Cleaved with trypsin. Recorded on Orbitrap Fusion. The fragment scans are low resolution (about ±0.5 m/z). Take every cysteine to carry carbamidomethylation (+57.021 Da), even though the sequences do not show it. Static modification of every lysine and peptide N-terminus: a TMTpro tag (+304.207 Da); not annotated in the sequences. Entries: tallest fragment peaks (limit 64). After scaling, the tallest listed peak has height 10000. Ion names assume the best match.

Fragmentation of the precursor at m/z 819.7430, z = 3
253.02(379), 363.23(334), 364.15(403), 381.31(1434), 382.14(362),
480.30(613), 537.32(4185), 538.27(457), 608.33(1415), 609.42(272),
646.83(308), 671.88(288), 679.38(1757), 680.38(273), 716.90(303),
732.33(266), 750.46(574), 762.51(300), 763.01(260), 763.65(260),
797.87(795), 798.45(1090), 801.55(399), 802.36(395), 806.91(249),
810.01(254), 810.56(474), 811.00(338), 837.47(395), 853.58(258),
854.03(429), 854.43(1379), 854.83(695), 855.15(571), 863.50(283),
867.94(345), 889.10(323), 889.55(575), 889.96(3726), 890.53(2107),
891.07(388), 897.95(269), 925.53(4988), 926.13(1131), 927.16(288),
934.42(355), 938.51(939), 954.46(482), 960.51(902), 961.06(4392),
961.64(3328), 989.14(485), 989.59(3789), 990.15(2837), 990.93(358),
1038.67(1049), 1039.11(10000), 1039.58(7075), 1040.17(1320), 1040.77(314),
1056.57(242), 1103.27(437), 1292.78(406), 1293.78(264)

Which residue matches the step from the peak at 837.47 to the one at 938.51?
The spacing of 101.04 matches threonine (T), whose residue mass is 101.05.

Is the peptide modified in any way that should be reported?
No.

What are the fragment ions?
  381.31 y(3) +QPH
  480.30 y(4) +V
  537.32 y(5) +G
  608.33 y(6) +A
  679.38 y(7) +A
  750.46 y(8) +A
  863.50 y(9) +L
  811.00 y(17)^2
  837.47 b(5)
  938.51 b(6) +T
  1292.78 b(10)
  762.51 b(12)^2 +CA
  797.87 b(13)^2 +A
  854.43 b(14)^2 +L
  889.96 b(15)^2 +A
  925.53 b(16)^2 +A
  961.06 b(17)^2 +A
  989.59 b(18)^2 +G
  1039.11 b(19)^2 +V
  1103.27 b(20)^2 +Q
  363.23 y(3)-18
  960.51 y(20)-18^2
  382.14 y(3) 13C
  538.27 y(5) 13C
  609.42 y(6) 13C
  1293.78 b(10) 13C

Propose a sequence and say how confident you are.
NTGMETPTGVCAALAAAGVQPH - very high

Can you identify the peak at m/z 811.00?
What appears at m/z 811.00 is y(17)^2, namely the last 17 residues (TPTGVCAALAAAGVQPH), charge 2+.

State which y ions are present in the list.
y3, y4, y5, y6, y7, y8, y9 and y17.

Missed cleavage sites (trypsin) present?
None were missed.